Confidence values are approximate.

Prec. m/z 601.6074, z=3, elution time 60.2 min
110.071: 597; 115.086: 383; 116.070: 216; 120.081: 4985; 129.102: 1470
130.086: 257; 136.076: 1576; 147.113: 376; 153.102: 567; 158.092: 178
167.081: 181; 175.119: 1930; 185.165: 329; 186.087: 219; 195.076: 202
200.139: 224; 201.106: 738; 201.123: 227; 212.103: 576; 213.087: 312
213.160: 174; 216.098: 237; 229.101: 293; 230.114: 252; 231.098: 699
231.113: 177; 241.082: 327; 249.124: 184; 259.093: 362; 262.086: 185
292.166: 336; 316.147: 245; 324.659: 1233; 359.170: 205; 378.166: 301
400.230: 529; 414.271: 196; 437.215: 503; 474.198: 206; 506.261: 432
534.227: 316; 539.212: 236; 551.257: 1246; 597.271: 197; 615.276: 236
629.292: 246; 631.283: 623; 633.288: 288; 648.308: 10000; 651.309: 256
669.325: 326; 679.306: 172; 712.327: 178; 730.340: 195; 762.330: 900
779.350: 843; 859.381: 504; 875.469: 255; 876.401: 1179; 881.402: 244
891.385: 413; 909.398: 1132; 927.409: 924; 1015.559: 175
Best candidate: EEYKTEFPMPNFDR
Chance of being right: 0.99
Precursor mass error: +1.2 ppm | Explained intensity: 76% | Backbone bonds with an ion: 7 of 13 | Neutral mass: 1801.800 Da | Order not fixed by the main ion series: Y3-F7, F12-D13
Peaks accounted for:
y1 +R	175.119
y3 +FD	437.215
y4 +N	551.257
y5 +P	648.308
y5++	324.659
y6 +M	779.350
y7 +P	876.401
b2 +EE	259.093
b7	927.409
y1-NH3	158.092
y4-NH3	534.227
y5-NH3	631.283
y5-NH3++	316.147
y7-NH3	859.381
b2-H2O	241.082
b5-H2O	633.288
b6-H2O	762.330
b7-H2O	909.398
a2	231.098
internal PM-CO	201.106
internal PN	212.103
internal PM	229.101
internal YK	292.166
internal PNF	359.170
internal TEF	378.166
internal PNFD	474.198
internal KTEF	506.261
imm F	120.081
imm Y	136.076

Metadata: The enzyme used for digestion was trypsin. Spectra from Orbitrap Exploris 480, fragmentation method HCD.